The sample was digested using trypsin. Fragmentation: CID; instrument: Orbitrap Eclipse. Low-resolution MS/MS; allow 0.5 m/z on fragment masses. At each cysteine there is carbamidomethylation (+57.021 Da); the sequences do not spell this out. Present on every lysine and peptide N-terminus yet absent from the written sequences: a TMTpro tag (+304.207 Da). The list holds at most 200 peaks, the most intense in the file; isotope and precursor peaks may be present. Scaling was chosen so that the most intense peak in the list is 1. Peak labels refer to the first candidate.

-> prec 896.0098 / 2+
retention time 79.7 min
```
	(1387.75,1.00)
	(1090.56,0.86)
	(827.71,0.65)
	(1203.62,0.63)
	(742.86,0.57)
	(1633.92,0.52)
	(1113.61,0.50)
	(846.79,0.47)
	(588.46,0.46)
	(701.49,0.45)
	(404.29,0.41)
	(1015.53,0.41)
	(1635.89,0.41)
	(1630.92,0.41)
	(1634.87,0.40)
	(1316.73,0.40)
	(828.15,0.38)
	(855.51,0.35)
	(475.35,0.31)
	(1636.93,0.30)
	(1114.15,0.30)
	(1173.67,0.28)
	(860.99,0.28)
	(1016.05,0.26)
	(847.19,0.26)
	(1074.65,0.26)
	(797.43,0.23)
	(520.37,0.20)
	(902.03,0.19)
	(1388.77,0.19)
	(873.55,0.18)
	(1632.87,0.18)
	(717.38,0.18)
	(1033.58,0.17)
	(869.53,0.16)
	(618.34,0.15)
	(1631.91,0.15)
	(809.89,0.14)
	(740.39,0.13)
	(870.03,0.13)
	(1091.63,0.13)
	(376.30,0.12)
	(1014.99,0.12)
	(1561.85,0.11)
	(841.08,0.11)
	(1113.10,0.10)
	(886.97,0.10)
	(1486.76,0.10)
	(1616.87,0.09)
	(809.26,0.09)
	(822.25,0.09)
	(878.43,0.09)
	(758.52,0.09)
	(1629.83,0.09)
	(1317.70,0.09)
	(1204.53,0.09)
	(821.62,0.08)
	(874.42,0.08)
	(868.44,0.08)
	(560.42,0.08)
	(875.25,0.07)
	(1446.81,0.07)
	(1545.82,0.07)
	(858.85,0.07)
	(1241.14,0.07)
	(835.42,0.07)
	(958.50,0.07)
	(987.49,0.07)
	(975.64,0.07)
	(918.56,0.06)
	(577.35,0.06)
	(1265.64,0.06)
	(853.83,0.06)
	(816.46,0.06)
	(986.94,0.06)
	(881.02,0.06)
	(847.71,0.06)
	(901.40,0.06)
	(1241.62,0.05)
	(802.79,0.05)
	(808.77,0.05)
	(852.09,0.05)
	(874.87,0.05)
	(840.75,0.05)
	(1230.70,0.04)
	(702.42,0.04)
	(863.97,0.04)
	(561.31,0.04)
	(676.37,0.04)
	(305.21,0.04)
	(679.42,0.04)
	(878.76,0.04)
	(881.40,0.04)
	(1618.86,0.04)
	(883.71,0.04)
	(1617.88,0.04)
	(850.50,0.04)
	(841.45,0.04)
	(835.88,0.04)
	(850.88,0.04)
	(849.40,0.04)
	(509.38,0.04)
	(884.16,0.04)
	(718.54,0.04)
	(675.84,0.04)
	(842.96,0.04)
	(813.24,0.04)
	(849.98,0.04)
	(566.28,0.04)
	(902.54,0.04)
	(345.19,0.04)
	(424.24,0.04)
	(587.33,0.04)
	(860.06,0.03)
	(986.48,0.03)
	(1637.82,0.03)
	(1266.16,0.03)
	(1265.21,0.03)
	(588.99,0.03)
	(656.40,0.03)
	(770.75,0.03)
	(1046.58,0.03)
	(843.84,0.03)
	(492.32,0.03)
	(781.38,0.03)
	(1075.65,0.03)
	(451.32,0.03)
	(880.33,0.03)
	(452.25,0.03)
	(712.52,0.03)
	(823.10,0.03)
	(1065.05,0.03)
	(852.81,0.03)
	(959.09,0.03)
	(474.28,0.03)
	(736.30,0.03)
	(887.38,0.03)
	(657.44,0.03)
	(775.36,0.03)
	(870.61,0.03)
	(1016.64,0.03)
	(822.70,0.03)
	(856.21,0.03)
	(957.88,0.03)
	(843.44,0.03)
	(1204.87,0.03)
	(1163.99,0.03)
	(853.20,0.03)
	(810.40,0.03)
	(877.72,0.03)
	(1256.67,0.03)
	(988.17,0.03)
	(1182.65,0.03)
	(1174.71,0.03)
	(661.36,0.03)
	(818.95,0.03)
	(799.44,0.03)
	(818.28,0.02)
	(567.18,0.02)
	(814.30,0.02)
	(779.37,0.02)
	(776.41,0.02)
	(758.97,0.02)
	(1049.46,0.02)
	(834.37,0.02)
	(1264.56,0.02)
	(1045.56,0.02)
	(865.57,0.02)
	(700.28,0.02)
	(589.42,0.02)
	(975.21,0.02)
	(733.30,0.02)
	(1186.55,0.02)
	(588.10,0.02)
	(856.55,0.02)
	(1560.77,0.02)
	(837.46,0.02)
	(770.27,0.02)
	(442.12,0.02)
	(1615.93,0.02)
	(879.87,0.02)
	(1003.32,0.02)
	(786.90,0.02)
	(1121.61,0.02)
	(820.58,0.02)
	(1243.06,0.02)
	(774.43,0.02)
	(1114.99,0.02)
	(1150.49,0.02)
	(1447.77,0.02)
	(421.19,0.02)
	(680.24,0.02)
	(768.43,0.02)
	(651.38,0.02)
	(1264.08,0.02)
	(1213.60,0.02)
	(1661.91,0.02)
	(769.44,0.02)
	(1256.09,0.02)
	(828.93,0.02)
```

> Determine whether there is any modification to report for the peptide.
No modification to report.

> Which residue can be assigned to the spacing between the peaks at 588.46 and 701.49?
The observed gap, 113.03, agrees with the residue mass of leucine or isoleucine (L/I), 113.08.

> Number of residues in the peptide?
Number of residues: 15.

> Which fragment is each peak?
345.19 (y3+), 474.28 (y4+), 618.34 (y6+), 717.38 (y7+), 816.46 (y8+), 873.55 (y9+), 1033.58 (y10+), 1090.56 (y11+), 1203.62 (y12+), 1316.73 (y13+), 1387.75 (y14+), 404.29 (b1+), 475.35 (b2+), 588.46 (b3+), 701.49 (b4+), 758.52 (b5+), 918.56 (b6+), 975.64 (b7+), 1074.65 (b8+), 1173.67 (b9+), 1230.70 (b10+), 1446.81 (b12+), 1545.82 (b13+), 1616.87 (b14+), 799.44 (y8-NH3+), 740.39 (b5-H2O+), 376.30 (a1+), 560.42 (a3+), 886.97 (parent-H2O++), 702.42 (b4+ isotope), 718.54 (y7+ isotope), 874.42 (y9+ isotope), 1075.65 (b8+ isotope), 1091.63 (y11+ isotope), 1174.71 (b9+ isotope), 1204.53 (y12+ isotope), 1388.77 (y14+ isotope), 1447.77 (b12+ isotope), 1617.88 (b14+ isotope)

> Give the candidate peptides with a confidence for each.
VALLGCGVVGSEVAR
P(correct): 0.99
Also possible: none

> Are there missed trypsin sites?
None were missed.

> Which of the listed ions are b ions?
b1, b2, b3, b4, b5, b6, b7, b8, b9, b10, b12, b13 and b14.

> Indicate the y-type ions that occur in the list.
y3, y4, y6, y7, y8, y9, y10, y11, y12, y13 and y14.